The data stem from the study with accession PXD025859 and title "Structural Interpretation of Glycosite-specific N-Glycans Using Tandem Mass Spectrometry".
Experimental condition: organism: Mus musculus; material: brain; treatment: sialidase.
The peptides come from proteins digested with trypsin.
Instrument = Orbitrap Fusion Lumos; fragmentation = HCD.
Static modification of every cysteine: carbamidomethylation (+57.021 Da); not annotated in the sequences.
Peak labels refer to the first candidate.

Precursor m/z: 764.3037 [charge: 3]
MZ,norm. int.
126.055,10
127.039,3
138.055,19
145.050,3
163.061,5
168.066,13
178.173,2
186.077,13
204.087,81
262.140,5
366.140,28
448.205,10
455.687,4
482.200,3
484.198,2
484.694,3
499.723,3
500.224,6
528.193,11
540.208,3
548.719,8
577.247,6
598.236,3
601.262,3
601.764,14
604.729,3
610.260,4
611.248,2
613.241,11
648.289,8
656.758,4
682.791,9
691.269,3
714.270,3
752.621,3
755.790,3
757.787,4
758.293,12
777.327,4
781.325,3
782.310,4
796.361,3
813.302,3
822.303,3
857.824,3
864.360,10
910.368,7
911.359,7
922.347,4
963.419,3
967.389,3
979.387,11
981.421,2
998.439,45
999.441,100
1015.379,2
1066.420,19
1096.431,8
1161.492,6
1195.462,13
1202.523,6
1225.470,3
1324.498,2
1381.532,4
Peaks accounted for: 648.289 y6+; 777.327 y7+ +E; 864.360 y8+ +S; 979.387 y9+ +D; 656.758 b13++; 714.270 b14++ +D; 757.787 b15++ +S; 822.303 b16++ +E; 1015.379 y20-NH3++; 813.302 b16-H2O++; 758.293 p-H2O+++
Rank 1: R(cit)SSSGSTDSEESTDSEEEDGAK (very weak)